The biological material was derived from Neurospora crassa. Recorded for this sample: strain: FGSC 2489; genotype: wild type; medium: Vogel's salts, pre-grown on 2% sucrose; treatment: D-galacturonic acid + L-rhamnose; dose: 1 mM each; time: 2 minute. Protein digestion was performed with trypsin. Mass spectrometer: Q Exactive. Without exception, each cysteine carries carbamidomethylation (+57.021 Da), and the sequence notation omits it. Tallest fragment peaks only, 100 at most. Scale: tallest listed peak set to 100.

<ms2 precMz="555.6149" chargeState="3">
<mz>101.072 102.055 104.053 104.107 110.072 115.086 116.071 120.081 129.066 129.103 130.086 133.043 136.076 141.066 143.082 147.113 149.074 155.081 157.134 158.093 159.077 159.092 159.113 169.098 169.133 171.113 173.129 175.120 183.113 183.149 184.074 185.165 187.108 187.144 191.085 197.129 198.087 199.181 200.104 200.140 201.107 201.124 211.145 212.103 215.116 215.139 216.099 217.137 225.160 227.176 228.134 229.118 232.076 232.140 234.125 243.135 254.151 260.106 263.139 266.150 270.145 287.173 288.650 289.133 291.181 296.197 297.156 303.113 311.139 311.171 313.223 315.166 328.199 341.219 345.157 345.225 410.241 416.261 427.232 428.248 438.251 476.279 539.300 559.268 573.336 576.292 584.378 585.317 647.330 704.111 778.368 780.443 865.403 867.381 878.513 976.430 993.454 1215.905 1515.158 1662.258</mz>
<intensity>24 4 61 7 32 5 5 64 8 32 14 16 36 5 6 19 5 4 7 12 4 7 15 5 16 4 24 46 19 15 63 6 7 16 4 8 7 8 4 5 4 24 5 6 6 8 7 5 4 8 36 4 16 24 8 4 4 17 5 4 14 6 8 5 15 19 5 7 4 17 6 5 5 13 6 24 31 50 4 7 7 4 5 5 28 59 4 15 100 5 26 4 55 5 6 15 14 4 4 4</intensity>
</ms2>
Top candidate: AGVLSLMQSMACALGR (99%)
Modified residues: only the fixed ones
Chemical formula: C68H121N21O21S3
Calculated monoisotopic mass: 1663.8208 Da
Mass error: +1.2 ppm
Cleavages seen: 13 of 15
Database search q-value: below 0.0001
Source protein: Alcohol dehydrogenase (NCU09035, Q7S2U0)
Taxon: Neurospora crassa
Precursor neutral mass: 1663.823 Da
Residues whose order the peaks leave open: A1-G2, L6-M7
Peak assignments: y1 = 175.120, y2 = 232.140, y3 = 345.225, y4 = 416.261, y5 = 576.292, y5 2+ = 288.650, y6 = 647.330, y7 = 778.368, y8 = 865.403, y9 = 993.454, b2 = 129.066, b3 = 228.134, b4 = 341.219, b5 = 428.248, y1-NH3 = 158.093, y2-NH3 = 215.116, y3-NH3 = 328.199, y5-NH3 = 559.268, y9-NH3 = 976.430, b5-H2O = 410.241, a2 = 101.072, a3 = 200.140, a4 = 313.223, int. LG = 171.113, int. LS-CO = 173.129, int. LS-H2O = 183.113, int. QS-H2O = 198.087, int. LS = 201.124, int. QS = 216.099, int. AC = 232.076, int. MQ = 260.106, int. ACA = 303.113, int. CAL = 345.157, imm M = 104.053, imm C(cam) = 133.043